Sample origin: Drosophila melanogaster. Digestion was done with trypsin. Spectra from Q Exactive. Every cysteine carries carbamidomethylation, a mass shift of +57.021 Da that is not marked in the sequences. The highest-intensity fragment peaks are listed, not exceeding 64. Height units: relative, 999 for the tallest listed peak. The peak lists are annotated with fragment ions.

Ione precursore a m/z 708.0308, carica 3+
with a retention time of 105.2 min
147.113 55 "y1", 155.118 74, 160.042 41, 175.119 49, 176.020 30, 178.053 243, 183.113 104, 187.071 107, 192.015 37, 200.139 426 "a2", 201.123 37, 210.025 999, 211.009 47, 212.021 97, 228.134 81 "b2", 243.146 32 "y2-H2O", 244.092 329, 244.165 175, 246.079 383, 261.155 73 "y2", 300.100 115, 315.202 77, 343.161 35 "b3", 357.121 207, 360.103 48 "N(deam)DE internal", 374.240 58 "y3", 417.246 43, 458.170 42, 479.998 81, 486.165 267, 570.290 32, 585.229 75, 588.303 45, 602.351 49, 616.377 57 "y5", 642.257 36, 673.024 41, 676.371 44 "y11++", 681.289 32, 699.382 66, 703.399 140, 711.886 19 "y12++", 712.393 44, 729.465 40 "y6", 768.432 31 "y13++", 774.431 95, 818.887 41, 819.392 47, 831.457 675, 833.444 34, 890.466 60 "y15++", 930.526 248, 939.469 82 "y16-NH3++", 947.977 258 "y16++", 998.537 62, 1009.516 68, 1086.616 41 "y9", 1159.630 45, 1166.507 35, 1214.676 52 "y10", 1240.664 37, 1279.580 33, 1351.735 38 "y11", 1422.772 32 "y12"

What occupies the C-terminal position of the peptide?
Lysine (K).

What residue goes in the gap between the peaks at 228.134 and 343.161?
Taking the difference yields 115.027, in agreement with asparagine (N) with deamidation, residue mass 115.027.

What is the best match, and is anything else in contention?
NLN(deam)DEIAHQDELINKLNK, almost certain

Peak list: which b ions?
b2 and b3.

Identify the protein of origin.
Myosin heavy chain, muscle (Mhc, P05661), residues 976 to 993 (not unique: other genes encoding it, 2).

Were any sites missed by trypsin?
1, located after K15.

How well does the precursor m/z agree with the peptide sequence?
The theoretical m/z is 708.0307, which gives an error of +0.2 ppm.